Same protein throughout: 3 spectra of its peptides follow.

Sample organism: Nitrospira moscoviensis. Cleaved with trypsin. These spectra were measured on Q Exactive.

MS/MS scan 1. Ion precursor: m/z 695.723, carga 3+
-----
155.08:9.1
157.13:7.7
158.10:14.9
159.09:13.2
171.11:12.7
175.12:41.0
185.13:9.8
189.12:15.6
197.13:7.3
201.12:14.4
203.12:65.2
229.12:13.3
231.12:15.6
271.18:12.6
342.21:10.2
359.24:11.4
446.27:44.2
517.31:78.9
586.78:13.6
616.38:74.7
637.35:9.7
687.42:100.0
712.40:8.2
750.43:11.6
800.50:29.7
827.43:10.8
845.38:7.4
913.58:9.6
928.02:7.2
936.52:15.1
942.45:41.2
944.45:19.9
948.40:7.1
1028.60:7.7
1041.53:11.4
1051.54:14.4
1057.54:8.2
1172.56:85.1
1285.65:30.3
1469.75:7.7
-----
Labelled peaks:
175.12 y1 +R
359.24 y3 +AL
446.27 y4 +S
517.31 y5 +A
616.38 y6 +V
687.42 y7 +A
800.50 y8 +L
913.58 y9 +L
1028.60 y10 +D
928.02 y17^2
231.12 b2 +MV
845.38 b7
944.45 b8 +V
1057.54 b9 +I
1172.56 b10 +D
586.78 b10^2
1285.65 b11 +L
271.18 y2-NH3
203.12 a2
157.13 internal-LA-CO
171.11 internal-AV
185.13 internal-LA
201.12 internal-ID-CO
229.12 internal-ID
Match: MVDDDRLVIDLLAVASALR (0.99)
Looks chimeric with: GPWDWLYLWR/2 at m/z 696.35, with b2 155.08, y4 637.35, y5 750.43, y6 936.52, y7 1051.54

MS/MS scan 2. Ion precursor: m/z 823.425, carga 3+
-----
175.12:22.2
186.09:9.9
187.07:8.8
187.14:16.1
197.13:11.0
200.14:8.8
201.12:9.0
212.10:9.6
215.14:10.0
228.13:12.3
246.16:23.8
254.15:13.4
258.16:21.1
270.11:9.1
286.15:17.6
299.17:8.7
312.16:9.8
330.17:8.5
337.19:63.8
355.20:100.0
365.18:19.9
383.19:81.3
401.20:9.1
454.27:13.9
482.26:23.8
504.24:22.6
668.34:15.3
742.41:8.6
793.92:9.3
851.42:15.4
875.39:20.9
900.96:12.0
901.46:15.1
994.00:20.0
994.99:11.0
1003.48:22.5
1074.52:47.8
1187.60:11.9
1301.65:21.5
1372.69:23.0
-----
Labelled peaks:
175.12 y1 +R
246.16 y2 +A
504.24 y4 +EE
875.39 y7 +QQD
1003.48 y8 +K
1074.52 y9 +A
1187.60 y10 +I
1301.65 y11 +N
1372.69 y12 +A
793.92 y14^2 +TL
851.42 y15^2 +D
900.96 y16^2 +V
994.00 y17^2 +W
270.11 b3 +[Gln->pyro-Glu]-QGT
383.19 b4 +I
482.26 b5 +V
668.34 b6 +W
365.18 b4-H2O
355.20 a4
454.27 a5
186.09 internal-AN
187.14 internal-TI-CO
197.13 internal-TI-H2O
200.14 internal-AK
215.14 internal-TI
228.13 internal-NI
258.16 internal-VW-CO
286.15 internal-VW
299.17 internal-LAN
312.16 internal-DTL-H2O
330.17 internal-DTL
401.20 internal-DTLA
901.46 y16^2 13C
Match: [Gln->pyro-Glu]-QGTIVWVDTLANIAKQQDEEAR (0.99)

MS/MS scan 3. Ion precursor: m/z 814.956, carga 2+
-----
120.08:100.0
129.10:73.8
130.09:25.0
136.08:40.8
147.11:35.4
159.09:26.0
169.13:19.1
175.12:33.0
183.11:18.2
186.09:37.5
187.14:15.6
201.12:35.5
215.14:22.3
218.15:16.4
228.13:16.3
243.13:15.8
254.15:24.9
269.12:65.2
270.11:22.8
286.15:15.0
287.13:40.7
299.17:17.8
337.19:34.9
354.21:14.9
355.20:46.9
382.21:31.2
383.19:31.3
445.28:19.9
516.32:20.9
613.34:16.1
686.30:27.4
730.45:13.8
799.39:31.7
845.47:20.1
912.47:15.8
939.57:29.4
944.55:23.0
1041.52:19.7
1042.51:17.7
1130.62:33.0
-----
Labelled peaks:
147.11 y1 +K
218.15 y2 +A
445.28 y4 +NI
516.32 y5 +A
730.45 y7 +TL
845.47 y8 +D
944.55 y9 +V
1130.62 y10 +W
186.09 b2 +QG
287.13 b3 +T
129.10 y1-H2O
130.09 y1-NH3
201.12 y2-NH3
269.12 b3-H2O
270.11 b3-NH3
382.21 b4-H2O
383.19 b4-NH3
187.14 internal-TI-CO
215.14 internal-TI
228.13 internal-NI
286.15 internal-VW
299.17 internal-LAN
159.09 imm(W)
Match: QGTIVWVDTLANIAK (0.99)

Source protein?
Putative Type IV pili biogenesis protein PilQ (NITMOv2_1246, A0A0K2G9X9).

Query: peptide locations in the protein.
MVDDDRLVIDLLAVASALR (92-110), QGTIVWVDTLANIAK (299-313), QGTIVWVDTLANIAKQQDEEAR (299-320).

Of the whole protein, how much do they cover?
Sequence coverage is 6% (41 of 656 residues).